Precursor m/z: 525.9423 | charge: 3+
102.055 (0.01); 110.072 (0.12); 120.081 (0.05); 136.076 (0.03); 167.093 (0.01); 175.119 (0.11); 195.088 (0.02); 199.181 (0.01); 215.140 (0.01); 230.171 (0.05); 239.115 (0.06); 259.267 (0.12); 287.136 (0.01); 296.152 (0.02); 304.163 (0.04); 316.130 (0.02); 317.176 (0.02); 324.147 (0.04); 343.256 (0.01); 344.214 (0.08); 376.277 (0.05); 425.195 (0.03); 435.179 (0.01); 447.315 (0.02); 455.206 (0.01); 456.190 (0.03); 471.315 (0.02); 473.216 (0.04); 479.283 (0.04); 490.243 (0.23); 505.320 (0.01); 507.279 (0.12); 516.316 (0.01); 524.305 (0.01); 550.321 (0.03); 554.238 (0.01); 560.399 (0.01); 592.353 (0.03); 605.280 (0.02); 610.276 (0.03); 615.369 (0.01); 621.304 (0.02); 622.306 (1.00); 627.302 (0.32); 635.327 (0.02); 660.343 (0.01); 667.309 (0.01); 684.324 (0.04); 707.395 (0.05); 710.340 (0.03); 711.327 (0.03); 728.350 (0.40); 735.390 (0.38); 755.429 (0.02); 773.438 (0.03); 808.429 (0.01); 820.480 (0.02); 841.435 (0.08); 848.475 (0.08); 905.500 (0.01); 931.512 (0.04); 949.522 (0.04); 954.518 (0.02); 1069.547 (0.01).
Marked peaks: Imm-E at 102.06; Imm-H at 110.07; Imm-Y at 136.08; y1 at 175.12; int(IT) at 215.14; whole tag at 230.17; int(TH) at 239.12; y2-NH3 at 287.14; int(HW-CO) at 296.15; y2 at 304.16; int(WE) at 316.13; int(HW) at 324.15; b1 at 344.21; int(THW) at 425.20; y3-NH3 at 473.22; a2 at 479.28; y3 at 490.24; b2 at 507.28; int(THWE) at 554.24; b3-NH3 at 605.28; y4-NH3 at 610.28; b3 at 622.31; y4 at 627.30; a4 at 707.40; y5-H2O at 710.34; y5-NH3 at 711.33; y5 at 728.35; b4 at 735.39; a5 at 820.48; y6 at 841.44; b5 at 848.48; b6-H2O at 931.51; b6 at 949.52; y7 at 954.52; y8 at 1069.55
Peptide call: (+229.16)-NYDLITHWER - 99%
Modified residues: a TMT 6/10/11-plex tag on the N-terminus | Elemental formula: C69[13C]4H107N18[15N]O20 | Monoisotopic mass: 1574.8044 Da | Error: +0.4 ppm | Matched intensity: 84% | Bonds covered: 9 of 9 | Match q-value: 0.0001 | Protein's organism: Bacillus subtilis | Observed mass: 1574.805 Da | Residues whose order the peaks leave open: none

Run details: In terms of species, the sample is from Bacillus subtilis PY79. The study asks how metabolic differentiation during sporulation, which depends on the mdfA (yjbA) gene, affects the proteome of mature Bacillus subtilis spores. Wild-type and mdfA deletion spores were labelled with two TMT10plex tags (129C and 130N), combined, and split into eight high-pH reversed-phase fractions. Conditions of this sample: strain: PY79; material: mature spores; extract: high pH reversed-phase peptide fraction; fraction: 3. The proteins underwent trypsin digestion. The instrument was Orbitrap Fusion.